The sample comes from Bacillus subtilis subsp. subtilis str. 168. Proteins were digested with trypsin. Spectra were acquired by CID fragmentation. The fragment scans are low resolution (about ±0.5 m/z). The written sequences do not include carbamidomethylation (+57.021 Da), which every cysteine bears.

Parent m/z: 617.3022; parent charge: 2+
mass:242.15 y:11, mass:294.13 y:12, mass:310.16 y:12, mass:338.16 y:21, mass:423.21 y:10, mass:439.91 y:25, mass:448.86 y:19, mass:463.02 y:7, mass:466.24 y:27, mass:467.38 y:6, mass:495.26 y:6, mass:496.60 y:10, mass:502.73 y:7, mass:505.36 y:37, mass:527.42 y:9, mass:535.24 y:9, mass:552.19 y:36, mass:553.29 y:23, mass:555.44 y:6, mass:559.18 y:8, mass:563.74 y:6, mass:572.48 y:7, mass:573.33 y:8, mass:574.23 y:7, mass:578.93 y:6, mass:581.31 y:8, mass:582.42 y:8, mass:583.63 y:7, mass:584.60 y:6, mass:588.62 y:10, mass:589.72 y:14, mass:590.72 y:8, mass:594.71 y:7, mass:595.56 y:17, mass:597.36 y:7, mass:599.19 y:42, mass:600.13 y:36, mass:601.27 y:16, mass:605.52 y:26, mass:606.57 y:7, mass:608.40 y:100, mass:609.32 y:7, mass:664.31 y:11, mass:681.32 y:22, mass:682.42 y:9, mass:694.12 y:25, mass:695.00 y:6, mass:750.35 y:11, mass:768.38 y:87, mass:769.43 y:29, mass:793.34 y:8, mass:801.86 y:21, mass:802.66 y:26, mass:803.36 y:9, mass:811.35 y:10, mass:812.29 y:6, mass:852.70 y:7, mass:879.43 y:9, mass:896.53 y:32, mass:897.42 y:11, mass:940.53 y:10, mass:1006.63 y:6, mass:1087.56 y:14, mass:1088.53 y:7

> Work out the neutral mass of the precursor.
By the relation M = (m/z − 1.00728) × 2, M is 1232.590 Da.

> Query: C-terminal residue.
It is lysine (K).

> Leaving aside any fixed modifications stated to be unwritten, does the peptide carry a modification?
Yep: cyclisation to pyroglutamate on the N-terminus.

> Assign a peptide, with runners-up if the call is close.
#1 (-17.03)-QLIQSEEEFK - 99%

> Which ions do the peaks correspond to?
parent-H2O^2 = 608.40, y(6) = 768.38, y(8)^2 = 505.36, y(4) = 552.19, y(7) = 896.53, y(6) 13C = 769.43, b(4) = 466.24, y(5) = 681.32, b(3) = 338.16, y(7)^2 = 448.86, b(9) = 1087.56, y(2) = 294.13, a(3) = 310.16, y(6)-H2O = 750.35, b(6)-H2O or y(5)-NH3 = 664.31, y(7) 13C = 897.42, b(8) = 940.53, y(3) = 423.21, b(7) = 811.35, b(5)-H2O or y(4)-NH3 = 535.24, b(7)-H2O = 793.34, b(9) 13C = 1088.53, b(4) 13C = 467.38, b(7) 13C = 812.29

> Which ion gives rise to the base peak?
At m/z 608.40 the ion is parent-H2O^2, which denotes the whole peptide after loss of water.

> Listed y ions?
y2, y3, y4, y5, y6, y7 and y8.

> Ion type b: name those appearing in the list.
b3, b4, b7, b8 and b9.